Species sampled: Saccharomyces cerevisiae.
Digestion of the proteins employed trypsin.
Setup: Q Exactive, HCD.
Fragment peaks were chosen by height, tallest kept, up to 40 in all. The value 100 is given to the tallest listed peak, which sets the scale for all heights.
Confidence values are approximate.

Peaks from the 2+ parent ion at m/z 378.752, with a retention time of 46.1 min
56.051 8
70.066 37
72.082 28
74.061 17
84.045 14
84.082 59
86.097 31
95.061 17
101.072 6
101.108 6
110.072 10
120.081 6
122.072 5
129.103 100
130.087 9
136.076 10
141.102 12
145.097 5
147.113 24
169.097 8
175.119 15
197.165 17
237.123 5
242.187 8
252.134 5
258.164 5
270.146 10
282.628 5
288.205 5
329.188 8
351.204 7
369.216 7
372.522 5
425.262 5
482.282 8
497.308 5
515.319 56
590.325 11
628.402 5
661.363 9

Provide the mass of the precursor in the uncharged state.
755.489 Da, from (m/z − 1.00728) × 2.

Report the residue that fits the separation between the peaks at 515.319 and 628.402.
Delta = 113.083; match: leucine or isoleucine (L/I) (residue mass 113.084).

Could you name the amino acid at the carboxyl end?
Lysine, K.

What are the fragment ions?
147.113 y1 | 515.319 y5 | 258.164 y5(2+) | 628.402 y6 | 242.187 b2 | 129.103 y1-H2O | 130.087 y1-NH3 | 497.308 y5-H2O | 101.108 a1 | 252.134 int. PAT-H2O | 270.146 int. PAT | 369.216 int. PATV | 70.066 P immonium | 72.082 V immonium | 74.061 T immonium | 84.082 K-NH3 immonium | 86.097 L/I immonium

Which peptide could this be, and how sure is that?
KIPATVK
ID confidence: fairly high, 85%
Alternatives: none in contention

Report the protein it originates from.
Replication factor C subunit 1 (RFC1, P38630), residues 761 to 767.

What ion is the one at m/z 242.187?
Assignment for m/z 242.187: b2, i.e. the first 2 residues (KI), charge 1+.

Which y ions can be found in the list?
y1, y5 and y6.

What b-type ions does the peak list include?
b2.